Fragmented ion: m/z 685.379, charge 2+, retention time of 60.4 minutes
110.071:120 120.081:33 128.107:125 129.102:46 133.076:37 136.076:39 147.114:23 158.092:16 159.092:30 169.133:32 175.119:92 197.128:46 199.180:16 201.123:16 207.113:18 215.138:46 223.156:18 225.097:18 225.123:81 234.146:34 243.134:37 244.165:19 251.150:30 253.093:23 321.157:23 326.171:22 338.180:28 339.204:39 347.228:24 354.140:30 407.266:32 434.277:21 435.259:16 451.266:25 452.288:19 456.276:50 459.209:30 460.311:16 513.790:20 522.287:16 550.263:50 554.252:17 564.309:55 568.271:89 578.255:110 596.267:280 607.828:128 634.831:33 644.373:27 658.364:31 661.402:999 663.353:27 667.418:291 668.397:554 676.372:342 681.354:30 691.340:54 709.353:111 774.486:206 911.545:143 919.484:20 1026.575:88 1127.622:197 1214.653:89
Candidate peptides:
1. (+42.01)-LSTDHIPILYR - 0.99
Modified residues: acetylation on the N-terminus | Backbone bonds with an ion: 9 of 10 | Species: Homo sapiens | Measured neutral mass: 1368.743 Da | Order not shown by the fragments: P7-I8
What each peak is: 661.402: y5; 676.372: parent-H2O++; 596.267: b5; 774.486: y6; 1127.622: y9; 911.545: y7; 607.828: y10++; 128.107: a1; 110.071: imm(H); 709.353: b6; 578.255: b5-H2O; 175.119: y1; 1214.653: y10; 568.271: a5; 1026.575: y8; 225.123: b2-H2O; 564.309: y9++; 691.340: b6-H2O; 456.276: y7++; 215.138: a2; 136.076: imm(Y); 243.134: b2; 459.209: b4; 251.150: internal HI; 681.354: a6; 354.140: internal TDH; 338.180: y2; 644.373: y5-NH3; 451.266: y3; 253.093: internal DH; 321.157: y2-NH3; 326.171: b3-H2O; 513.790: y8++; 919.484: b8; 225.097: internal DH-CO; 223.156: internal HI-CO; 158.092: y1-NH3

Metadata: Species of origin: Homo sapiens. Digestion enzyme: trypsin. Fragmentation by HCD.